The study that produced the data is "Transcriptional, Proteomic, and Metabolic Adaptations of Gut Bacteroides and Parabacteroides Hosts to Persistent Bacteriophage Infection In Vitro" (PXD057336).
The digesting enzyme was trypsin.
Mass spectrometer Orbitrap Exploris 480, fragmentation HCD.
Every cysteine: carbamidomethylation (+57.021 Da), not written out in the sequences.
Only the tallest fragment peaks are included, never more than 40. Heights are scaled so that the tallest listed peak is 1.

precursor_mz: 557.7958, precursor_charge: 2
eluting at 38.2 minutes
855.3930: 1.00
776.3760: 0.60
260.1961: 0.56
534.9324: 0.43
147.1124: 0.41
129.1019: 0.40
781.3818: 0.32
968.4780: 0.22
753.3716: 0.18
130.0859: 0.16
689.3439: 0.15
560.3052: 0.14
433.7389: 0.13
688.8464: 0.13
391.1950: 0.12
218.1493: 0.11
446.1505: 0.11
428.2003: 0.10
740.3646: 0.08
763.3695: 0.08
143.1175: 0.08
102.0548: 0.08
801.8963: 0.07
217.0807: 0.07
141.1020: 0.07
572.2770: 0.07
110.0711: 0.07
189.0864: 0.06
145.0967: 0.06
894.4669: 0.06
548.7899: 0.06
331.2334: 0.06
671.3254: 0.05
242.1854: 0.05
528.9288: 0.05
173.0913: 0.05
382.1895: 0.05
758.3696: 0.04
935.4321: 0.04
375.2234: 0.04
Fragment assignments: imm. E = 102.0548; y1-18 = 129.1019; y1-17 = 130.0859; a2 = 145.0967; y1 = 147.1124; b2 = 173.0913; y2-18 = 242.1854; y2 = 260.1961; y3 = 375.2234; b8^2 = 428.2003; p-18^2 = 548.7899; b5 = 572.2770; b7 = 740.3646; b8 = 855.3930; b9 = 968.4780
Best candidate: TAERNPADLK (99%)
Mods: none
Formula: C46H79N15O17
Monoisotopic mass: 1113.5778 Da
Mass error: -0.7 ppm
Explained intensity: 50%
Backbone bonds with an ion: 5 of 9
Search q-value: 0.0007
Termini: one end was not made by the enzyme